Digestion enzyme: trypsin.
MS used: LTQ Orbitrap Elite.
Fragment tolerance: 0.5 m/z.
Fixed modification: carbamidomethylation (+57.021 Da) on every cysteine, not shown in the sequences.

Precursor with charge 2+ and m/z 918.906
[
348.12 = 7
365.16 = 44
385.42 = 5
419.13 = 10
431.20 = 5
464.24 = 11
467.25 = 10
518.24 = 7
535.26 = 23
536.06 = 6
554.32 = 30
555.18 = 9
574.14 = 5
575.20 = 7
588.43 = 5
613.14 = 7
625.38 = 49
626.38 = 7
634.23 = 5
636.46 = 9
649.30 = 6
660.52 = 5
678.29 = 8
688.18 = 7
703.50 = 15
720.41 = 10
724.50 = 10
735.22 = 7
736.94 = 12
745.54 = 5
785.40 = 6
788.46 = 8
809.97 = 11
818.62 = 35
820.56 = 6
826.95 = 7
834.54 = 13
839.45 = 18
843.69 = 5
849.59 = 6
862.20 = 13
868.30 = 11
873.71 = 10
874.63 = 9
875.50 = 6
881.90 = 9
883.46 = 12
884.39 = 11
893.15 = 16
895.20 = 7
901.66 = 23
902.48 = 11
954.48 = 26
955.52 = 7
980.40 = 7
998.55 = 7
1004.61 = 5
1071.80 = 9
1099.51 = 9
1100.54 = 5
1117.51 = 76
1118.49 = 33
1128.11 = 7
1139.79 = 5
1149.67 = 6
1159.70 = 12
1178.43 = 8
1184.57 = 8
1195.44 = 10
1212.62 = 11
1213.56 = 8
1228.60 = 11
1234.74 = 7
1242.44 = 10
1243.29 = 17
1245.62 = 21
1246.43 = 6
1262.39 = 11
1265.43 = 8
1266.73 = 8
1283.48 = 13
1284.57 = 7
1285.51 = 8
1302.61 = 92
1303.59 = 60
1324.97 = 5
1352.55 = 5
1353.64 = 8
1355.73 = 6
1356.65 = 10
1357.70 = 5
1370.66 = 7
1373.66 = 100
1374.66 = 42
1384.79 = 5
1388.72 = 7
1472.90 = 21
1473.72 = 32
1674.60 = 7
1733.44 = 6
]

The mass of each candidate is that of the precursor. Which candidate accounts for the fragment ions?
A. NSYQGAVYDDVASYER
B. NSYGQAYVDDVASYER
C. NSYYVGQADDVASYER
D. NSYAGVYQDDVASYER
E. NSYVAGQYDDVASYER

Answer: E
In terms of matched b and y ions, the counts are 18 for A, 16 for B, 16 for C, 17 for D and 23 for E.

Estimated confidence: almost certain, 99%
Identified fragments: 348.12 -> b3-NH3 | 365.16 -> b3 | 464.24 -> b4 | 467.25 -> y3 | 518.24 -> b5-NH3 | 535.26 -> b5 | 536.06 -> b5 13C | 554.32 -> y4 | 555.18 -> y4 13C | 575.20 -> b6-NH3 | 625.38 -> y5 | 626.38 -> y5 13C | 703.50 -> b7-NH3 | 720.41 -> b7 | 724.50 -> y6 | 736.94 -> y13++ | 818.62 -> y14++ | 839.45 -> y7 | 862.20 -> y15++ | 883.46 -> b8 | 954.48 -> y8 | 955.52 -> y8 13C | 980.40 -> b9-H2O | 998.55 -> b9 | 1099.51 -> y9-H2O | 1117.51 -> y9 | 1118.49 -> y9 13C | 1184.57 -> a11 | 1212.62 -> b11 | 1213.56 -> b11 13C | 1228.60 -> y10-NH3 | 1245.62 -> y10 | 1246.43 -> y10 13C | 1266.73 -> b12-NH3 | 1283.48 -> b12 | 1285.51 -> y11-NH3 | 1302.61 -> y11 | 1303.59 -> y11 13C | 1352.55 -> b13-H2O | 1353.64 -> b13-NH3 | 1355.73 -> y12-H2O | 1356.65 -> y12-NH3 | 1357.70 -> y12-NH3 13C | 1370.66 -> b13 | 1373.66 -> y12 | 1374.66 -> y12 13C